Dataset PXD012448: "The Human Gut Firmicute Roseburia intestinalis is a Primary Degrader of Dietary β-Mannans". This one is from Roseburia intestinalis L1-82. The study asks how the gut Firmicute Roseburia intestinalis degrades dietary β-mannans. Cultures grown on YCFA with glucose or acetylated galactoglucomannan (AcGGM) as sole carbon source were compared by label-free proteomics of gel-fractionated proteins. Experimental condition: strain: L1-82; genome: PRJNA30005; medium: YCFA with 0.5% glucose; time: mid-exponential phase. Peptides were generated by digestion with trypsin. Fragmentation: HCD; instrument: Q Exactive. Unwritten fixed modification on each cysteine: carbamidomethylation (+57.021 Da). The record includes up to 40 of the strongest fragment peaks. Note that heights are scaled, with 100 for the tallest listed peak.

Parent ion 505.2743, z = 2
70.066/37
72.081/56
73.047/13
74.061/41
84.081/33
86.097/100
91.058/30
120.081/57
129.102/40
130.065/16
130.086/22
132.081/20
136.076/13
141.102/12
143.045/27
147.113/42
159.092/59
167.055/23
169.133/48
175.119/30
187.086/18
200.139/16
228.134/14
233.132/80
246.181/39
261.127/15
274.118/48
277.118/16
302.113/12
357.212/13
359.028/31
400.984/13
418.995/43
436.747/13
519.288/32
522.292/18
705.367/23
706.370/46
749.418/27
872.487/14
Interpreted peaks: 147.113 = y_1, 246.181 = y_2, 522.292 = y_4, 749.418 = y_6, 261.127 = b_2, 129.102 = y_1-H2O, 130.086 = y_1-NH3, 357.212 = y_3-H2O, 233.132 = a_2, 72.081 = V immonium, 84.081 = K-NH3 immonium, 86.097 = L/I immonium, 120.081 = F immonium
Interpretation: M(ox)INIFEVK (confidence 99%)
PTMs: oxidation on M1
Monoisotopic mass: 1008.5314 Da
Precursor error: +2.6 ppm
Matched intensity: 43%
Bonds covered: 4 of 7
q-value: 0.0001
From protein: UPF0210 protein RIL182_03085 (RIL182_03085, C7GEX7)
Residues: 1-8
Organism: Roseburia intestinalis